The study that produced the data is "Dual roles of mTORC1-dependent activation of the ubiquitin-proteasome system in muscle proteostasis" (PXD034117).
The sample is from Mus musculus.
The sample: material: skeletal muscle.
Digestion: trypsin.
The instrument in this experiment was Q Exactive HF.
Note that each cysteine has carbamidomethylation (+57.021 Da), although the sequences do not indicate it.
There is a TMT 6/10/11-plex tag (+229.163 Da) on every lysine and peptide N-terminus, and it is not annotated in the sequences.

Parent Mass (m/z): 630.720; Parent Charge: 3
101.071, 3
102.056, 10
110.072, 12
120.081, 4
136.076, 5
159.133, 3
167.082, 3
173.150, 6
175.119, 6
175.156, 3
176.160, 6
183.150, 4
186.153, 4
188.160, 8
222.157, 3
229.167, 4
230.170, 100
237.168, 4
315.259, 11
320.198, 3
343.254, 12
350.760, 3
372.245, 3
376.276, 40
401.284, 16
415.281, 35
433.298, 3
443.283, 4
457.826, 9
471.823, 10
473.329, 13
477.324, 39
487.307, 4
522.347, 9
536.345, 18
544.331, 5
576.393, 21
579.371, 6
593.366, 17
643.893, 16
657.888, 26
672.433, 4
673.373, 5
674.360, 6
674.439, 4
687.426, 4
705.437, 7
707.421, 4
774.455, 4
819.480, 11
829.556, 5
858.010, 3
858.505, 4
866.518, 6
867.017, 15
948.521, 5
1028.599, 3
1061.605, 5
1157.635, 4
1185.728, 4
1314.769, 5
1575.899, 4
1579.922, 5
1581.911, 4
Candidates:
  IKELENEVTK [0.90]
Modified residues: only the fixed ones
Elemental formula: C76[13C]12H151N16[15N]3O25
Calculated mass: 1889.1442 Da
Backbone bonds with an ion: 9 of 9
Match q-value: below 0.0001
Taxon: Mus musculus
Neutral mass: 1889.138 Da
Order not shown by the fragments: none
Assigned peaks: 102.056 imm. E, 230.170 whole tag, 315.259 a1+, 343.254 b1+, 350.760 b2++, 376.276 y1+, 415.281 b3++, 471.823 b4++, 477.324 y2+, 487.307 internal KE, 536.345 b5++, 576.393 y3+, 593.366 b6++, 657.888 b7++, 687.426 y4-H2O+, 705.437 y4+, 707.421 b8++, 774.455 y9++, 819.480 y5+, 829.556 b3+, 948.521 y6+, 1061.605 y7+, 1185.728 b6+, 1314.769 b7+